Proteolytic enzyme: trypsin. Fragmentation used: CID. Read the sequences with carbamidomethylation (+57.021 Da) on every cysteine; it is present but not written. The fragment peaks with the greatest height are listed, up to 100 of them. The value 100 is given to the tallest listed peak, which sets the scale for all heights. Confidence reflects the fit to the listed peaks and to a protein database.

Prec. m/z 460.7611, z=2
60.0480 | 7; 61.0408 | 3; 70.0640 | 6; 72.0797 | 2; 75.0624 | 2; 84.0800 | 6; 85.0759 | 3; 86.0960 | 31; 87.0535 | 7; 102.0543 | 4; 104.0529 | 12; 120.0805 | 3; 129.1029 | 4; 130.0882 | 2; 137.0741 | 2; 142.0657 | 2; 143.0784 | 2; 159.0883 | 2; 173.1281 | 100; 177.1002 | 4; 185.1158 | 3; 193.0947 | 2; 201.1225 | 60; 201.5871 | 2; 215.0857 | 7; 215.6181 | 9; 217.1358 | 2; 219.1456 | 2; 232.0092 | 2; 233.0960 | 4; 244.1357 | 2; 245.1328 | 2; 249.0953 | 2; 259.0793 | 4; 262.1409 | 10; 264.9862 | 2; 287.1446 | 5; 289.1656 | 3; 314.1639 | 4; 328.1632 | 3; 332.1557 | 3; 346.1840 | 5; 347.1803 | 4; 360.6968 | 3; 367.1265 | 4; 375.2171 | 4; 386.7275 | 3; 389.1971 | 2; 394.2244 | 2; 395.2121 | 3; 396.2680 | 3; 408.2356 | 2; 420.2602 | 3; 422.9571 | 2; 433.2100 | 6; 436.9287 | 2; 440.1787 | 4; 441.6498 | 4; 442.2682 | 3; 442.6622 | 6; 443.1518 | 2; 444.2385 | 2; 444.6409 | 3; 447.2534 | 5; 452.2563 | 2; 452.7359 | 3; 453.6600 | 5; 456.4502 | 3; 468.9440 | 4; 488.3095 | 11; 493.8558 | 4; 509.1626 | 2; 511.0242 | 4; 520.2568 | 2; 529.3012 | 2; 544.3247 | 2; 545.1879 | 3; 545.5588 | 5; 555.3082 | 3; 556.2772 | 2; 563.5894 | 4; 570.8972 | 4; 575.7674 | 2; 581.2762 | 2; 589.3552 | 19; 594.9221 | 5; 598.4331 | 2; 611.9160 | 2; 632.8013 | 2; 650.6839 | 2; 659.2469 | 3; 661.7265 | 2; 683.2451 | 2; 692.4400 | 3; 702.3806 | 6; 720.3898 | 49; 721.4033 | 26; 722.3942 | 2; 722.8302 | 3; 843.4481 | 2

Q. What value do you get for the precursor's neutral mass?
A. 919.508 Da, obtained as 2 × (m/z − 1.00728).

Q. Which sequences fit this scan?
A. SLMTLLDK
Match confidence: probable
Not ruled out: none found

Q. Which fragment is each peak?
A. 173.1281 = a2 | 201.1225 = b2 | 720.3898 = y6 | 86.0960 = imm L/I | 589.3552 = y5 | 104.0529 = imm M | 488.3095 = y4 | 262.1409 = y2 | 215.0857 = internal-MT-H2O | 433.2100 = b4 | 702.3806 = y6-H2O | 84.0800 = imm K-NH3 | 233.0960 = internal-MT | 129.1029 = y1-H2O | 375.2171 = y3 | 360.6968 = y6++ | 130.0882 = y1-NH3 | 245.1328 = internal-LM | 217.1358 = internal-LM-CO | 408.2356 = y7-H2O++

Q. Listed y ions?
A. y2, y3, y4, y5 and y6.

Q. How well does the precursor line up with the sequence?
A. Calculation gives m/z 460.7597, hence an error of +3.0 ppm.

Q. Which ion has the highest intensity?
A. At m/z 173.1281: a2, corresponding to the first 2 residues (SL), charge 1+, minus CO.

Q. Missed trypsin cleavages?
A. None present.